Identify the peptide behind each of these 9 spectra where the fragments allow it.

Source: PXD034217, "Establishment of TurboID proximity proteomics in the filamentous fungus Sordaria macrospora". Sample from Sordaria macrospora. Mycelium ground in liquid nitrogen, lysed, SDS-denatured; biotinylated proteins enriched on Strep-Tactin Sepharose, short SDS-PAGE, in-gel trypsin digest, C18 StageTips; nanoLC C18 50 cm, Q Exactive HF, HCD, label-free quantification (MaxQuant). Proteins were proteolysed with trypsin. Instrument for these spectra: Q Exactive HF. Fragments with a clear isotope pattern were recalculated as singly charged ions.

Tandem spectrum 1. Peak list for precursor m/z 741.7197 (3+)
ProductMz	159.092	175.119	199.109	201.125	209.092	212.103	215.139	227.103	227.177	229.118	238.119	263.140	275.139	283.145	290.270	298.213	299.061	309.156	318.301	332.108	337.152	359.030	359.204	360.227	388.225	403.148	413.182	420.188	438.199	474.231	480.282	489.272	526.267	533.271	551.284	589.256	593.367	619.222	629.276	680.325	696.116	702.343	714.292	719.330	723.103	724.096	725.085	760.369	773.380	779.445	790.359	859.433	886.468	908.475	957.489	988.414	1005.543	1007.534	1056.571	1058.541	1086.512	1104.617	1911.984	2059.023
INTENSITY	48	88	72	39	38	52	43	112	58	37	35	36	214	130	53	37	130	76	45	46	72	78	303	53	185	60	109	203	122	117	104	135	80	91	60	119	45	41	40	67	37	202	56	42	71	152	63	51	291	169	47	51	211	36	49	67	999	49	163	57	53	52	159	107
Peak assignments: 480.282 [y4] | 593.367 [y5] | 779.445 [y6] | 1005.543 [y8] | 1104.617 [y9] | 275.139 [b2] | 388.225 [b3] | 489.272 [b4] | 719.330 [b6] | 790.359 [b7] | 2059.023 [b18-18] | 360.227 [a3] | 332.108 [TDD internal] | 403.148 [TDDA internal] | 413.182 [PEW internal] | 526.267 [PEWL internal] | 760.369 [PEWLSF internal] | 159.092 [imm W]
Likeliest peptide: [+27.9949]-VFITDDATDLVPEWLSFVK
Chance of being right: 90%
Alternatives: none close

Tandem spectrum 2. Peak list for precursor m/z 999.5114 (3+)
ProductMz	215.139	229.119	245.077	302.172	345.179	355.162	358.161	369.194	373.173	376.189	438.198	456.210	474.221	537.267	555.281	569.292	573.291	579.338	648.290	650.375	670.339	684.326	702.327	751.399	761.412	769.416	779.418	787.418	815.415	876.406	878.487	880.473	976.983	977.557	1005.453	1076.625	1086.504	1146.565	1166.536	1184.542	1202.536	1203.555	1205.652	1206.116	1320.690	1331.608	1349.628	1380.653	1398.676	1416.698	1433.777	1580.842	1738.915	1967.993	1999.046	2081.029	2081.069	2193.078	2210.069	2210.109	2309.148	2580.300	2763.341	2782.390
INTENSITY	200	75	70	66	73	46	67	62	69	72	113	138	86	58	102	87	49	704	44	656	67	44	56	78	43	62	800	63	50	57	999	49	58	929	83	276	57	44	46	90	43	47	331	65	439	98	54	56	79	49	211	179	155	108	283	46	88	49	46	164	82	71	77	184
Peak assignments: 579.338 [y5] | 650.375 [y6] | 779.418 [y7] | 878.487 [y8] | 977.557 [y9] | 1076.625 [y10] | 1205.652 [y11] | 1320.690 [y12] | 1433.777 [y13] | 1580.842 [y14] | 1738.915 [y16] | 1967.993 [y18] | 2081.069 [y19] | 2210.109 [y20] | 2782.390 [y26] | 215.139 [b2] | 302.172 [b3] | 474.221 [b5] | 787.418 [b8] | 1416.698 [b14] | 761.412 [y7-18] | 2193.078 [y20-17] | 456.210 [b5-18] | 569.292 [b6-18] | 670.339 [b7-18] | 769.416 [b8-18] | 1398.676 [b14-18] | 229.119 [VE internal] | 245.077 [DE internal] | 358.161 [LDE internal] | 373.173 [ISN[+0.9840]G internal] | 376.189 [FLD internal]
Likeliest peptide: TISN[+0.9840]GLTVELNDGTFLDEVVVEAPLGHR
Chance of being right: 98%
Alternatives: none close

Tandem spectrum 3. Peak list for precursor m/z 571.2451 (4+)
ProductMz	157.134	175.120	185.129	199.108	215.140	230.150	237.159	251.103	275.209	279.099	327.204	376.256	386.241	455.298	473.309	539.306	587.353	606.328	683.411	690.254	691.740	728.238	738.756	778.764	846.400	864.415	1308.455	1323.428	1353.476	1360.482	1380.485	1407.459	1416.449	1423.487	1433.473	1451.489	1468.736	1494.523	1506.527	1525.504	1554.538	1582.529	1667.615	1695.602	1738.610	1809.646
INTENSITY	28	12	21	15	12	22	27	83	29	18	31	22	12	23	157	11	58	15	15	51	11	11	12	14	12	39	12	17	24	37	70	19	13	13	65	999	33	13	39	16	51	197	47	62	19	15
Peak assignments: 275.209 [y2] | 376.256 [y3] | 473.309 [y4] | 237.159 [y4^2+] | 587.353 [y5] | 1451.489 [b14] | 1582.529 [b15] | 1695.602 [b16] | 1809.646 [b17] | 455.298 [y4-18] | 683.411 [y6-17] | 1433.473 [b14-18] | 1423.487 [a14] | 1554.538 [a15] | 1667.615 [a16] | 199.108 [PT internal] | 230.150 [TK internal] | 251.103 [YS internal] | 327.204 [PTK internal]
Likeliest peptide: AGGVC[+57.0215]EGTVC[+57.0215]YSGDMLNPTKK plus a calcium ion in place of two protons (+37.947 Da), site not determined
Chance of being right: 40%
Alternatives: other, probability 60%

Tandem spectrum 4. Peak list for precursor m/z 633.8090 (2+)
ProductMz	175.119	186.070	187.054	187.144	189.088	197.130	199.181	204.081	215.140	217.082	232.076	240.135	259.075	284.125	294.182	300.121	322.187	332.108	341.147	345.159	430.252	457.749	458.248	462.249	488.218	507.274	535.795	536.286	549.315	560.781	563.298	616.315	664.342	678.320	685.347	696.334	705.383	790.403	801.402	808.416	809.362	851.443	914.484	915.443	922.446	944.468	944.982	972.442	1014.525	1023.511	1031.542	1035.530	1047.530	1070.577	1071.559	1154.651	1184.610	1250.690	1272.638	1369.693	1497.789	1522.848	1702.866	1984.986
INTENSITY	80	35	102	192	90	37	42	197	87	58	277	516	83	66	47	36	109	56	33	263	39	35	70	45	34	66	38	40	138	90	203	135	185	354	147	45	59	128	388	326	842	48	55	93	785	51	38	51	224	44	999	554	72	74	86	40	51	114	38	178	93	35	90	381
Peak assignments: 175.119 [y1] | 462.249 [y3] | 563.298 [y4] | 678.320 [y5] | 809.362 [y6] | 922.446 [y7] | 1035.530 [y8] | 232.076 [b2] | 345.159 [b3] | 458.248 [b4] | 204.081 [a2] | 430.252 [a4]
Likeliest peptide: GC[+71.0371]LLMDTTWR
Chance of being right: 40%
Alternatives: other, probability 60%

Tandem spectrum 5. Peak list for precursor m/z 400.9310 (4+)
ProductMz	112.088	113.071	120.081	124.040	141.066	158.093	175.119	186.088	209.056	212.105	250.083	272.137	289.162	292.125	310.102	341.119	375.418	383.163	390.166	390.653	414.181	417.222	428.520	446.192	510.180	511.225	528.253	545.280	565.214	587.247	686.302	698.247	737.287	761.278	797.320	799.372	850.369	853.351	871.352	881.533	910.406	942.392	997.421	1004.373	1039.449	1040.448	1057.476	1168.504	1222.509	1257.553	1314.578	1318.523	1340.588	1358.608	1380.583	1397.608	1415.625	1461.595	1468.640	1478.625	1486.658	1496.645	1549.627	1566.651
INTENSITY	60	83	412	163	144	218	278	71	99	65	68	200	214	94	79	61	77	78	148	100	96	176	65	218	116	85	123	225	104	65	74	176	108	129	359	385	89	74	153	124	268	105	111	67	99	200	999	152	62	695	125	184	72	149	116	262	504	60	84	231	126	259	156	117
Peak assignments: 175.119 [y1] | 289.162 [y2] | 417.222 [y3] | 545.280 [y4] | 698.247 [y5] | 797.320 [y6] | 910.406 [y7] | 1057.476 [y8] | 1257.553 [y10] | 1358.608 [y11] | 1415.625 [y12] | 1486.658 [y13] | 186.088 [b2] | 272.137 [y2-17] | 528.253 [y4-17] | 341.119 [y5-17^2+] | 390.653 [y6-17^2+] | 1040.448 [y8-17] | 1168.504 [y9-18] | 1340.588 [y11-18] | 1397.608 [y12-18] | 1468.640 [y13-18] | 158.093 [a2] | 112.088 [imm R-17] | 120.081 [imm F]
Likeliest peptide: NAGTAEFLVDQQNR and a calcium ion in place of two protons (+37.947 Da), position not fixed by the fragments
Chance of being right: 90%
Alternatives: none close

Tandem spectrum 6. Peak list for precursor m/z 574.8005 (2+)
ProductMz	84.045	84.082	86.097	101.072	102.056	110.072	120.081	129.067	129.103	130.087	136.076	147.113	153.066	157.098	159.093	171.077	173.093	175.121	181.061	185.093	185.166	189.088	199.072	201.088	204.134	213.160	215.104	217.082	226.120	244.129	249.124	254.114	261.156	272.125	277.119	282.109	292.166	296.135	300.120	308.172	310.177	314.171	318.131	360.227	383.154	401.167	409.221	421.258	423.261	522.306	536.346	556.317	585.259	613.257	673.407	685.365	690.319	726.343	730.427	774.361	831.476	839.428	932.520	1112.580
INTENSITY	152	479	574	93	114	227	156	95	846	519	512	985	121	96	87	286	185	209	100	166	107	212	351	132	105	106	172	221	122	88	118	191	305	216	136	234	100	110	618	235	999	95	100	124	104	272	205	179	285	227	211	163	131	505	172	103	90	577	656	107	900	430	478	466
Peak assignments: 147.113 [y1] | 310.177 [y2] | 423.261 [y3] | 536.346 [y4] | 673.407 [y5] | 730.427 [y6] | 831.476 [y7] | 932.520 [y8] | 217.082 [b2] | 318.131 [b3] | 613.257 [b6] | 726.343 [b7] | 839.428 [b8] | 129.103 [y1-18] | 130.087 [y1-17] | 292.166 [y2-18] | 199.072 [b2-18] | 300.120 [b3-18] | 401.167 [b4-18] | 189.088 [a2] | 296.135 [TGH internal] | 308.172 [GHL internal] | 409.221 [TGHL internal] | 421.258 [GHLI internal] | 84.082 [imm K-17] | 86.097 [imm L/I] | 110.072 [imm H] | 136.076 [imm Y]
Likeliest peptide: [+27.9949]-STTTGHLIYK
Chance of being right: 80%
Alternatives: S[+27.9949]TTTGHLIYK, probability 5%; other, probability 15%
The doubt is over which residue is modified.

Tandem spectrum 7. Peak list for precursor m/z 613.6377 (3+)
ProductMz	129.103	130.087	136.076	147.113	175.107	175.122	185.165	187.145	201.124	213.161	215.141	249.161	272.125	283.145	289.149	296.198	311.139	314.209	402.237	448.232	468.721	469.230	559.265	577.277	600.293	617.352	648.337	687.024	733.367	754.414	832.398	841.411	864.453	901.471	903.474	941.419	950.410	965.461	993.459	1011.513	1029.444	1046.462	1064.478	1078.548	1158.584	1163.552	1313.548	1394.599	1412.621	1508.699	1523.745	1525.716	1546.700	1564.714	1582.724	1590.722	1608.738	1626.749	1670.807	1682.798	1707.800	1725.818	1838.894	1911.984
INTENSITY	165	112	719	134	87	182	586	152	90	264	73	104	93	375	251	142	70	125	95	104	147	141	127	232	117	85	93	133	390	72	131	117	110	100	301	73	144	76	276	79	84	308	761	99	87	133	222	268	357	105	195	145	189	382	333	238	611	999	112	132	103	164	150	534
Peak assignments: 175.122 [y1] | 448.232 [y3] | 577.277 [y4] | 733.367 [y6] | 903.474 [y8] | 1313.548 [y12] | 1412.621 [y13] | 1525.716 [y14] | 1626.749 [y15] | 1725.818 [y16] | 213.161 [b2] | 314.209 [b3] | 993.459 [b10] | 559.265 [y4-18] | 1394.599 [y13-18] | 1608.738 [y15-18] | 1707.800 [y16-18] | 296.198 [b3-18] | 185.165 [a2] | 965.461 [a10] | 1838.894 [precursor] | 187.145 [TI-28 internal] | 201.124 [VT internal] | 215.141 [TI internal]
Likeliest peptide: IVTIVGAEDGLGVEC[+57.0215]LR + a calcium ion in place of two protons (+37.947 Da) (site open)
Chance of being right: 90%
Alternatives: none close

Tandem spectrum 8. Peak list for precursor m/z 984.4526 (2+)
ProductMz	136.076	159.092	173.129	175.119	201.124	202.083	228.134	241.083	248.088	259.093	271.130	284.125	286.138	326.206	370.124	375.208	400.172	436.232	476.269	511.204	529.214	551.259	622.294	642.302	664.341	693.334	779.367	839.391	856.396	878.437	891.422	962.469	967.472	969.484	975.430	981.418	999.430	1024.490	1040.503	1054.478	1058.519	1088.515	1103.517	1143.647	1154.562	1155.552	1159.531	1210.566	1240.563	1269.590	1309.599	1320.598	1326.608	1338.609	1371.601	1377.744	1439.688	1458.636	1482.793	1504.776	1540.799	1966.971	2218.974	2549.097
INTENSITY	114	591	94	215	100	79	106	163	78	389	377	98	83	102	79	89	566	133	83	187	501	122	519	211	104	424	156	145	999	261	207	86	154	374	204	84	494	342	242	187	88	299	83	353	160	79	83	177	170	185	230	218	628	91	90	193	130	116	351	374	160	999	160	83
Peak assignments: 175.119 [y1] | 436.232 [y3] | 622.294 [y5] | 693.334 [y6] | 856.396 [y7] | 969.484 [y8] | 1154.562 [y10] | 1269.590 [y11] | 1326.608 [y12] | 1439.688 [y13] | 271.130 [b2] | 400.172 [b3] | 529.214 [b4] | 642.302 [b5] | 999.430 [b9] | 511.204 [b4-18] | 981.418 [b9-18] | 241.083 [EE-18 internal] | 259.093 [EE internal] | 286.138 [LGD internal] | 136.076 [imm Y]
Likeliest peptide: [+27.9949]-IEEELGDNAIYAGENFR
Chance of being right: 75%
Alternatives: other, probability 25%

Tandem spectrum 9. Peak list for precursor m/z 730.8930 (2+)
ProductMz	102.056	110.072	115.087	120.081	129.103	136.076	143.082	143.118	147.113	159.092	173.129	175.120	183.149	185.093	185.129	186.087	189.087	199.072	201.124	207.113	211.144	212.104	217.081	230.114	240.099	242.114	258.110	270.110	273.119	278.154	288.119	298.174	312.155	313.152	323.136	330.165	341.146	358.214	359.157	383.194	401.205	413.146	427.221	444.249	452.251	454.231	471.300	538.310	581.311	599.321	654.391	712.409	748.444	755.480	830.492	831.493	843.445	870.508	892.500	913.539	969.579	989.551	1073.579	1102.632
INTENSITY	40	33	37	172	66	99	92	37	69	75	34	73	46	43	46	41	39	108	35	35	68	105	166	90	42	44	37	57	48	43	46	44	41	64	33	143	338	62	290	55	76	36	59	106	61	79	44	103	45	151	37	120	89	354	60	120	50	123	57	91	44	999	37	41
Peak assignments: 147.113 [y1] | 278.154 [y2] | 538.310 [y4] | 748.444 [y6] | 892.500 [y8] | 989.551 [y9] | 1102.632 [y10] | 143.082 [b2] | 230.114 [b3] | 359.157 [b4] | 129.103 [y1-18] | 212.104 [b3-18] | 341.146 [b4-18] | 454.231 [b5-18] | 115.087 [a2] | 183.149 [IP-28 internal] | 185.093 [SP internal] | 189.087 [SE-28 internal] | 199.072 [SE-18 internal] | 211.144 [IP internal] | 217.081 [SE internal] | 242.114 [PGS internal] | 270.110 [ASE-18 internal] | 288.119 [ASE internal] | 298.174 [SPI internal] | 312.155 [SEI-18 internal] | 330.165 [SEI internal] | 358.214 [PIF internal] | 401.205 [ASEI internal] | 427.221 [SEIP internal] | 452.251 [PGSPI internal] | 471.300 [PIFI internal] | 599.321 [PGSPIF internal] | 102.056 [imm E] | 120.081 [imm F]
Likeliest peptide: AASEIPGSPIFIMK
Chance of being right: 99%
Alternatives: none close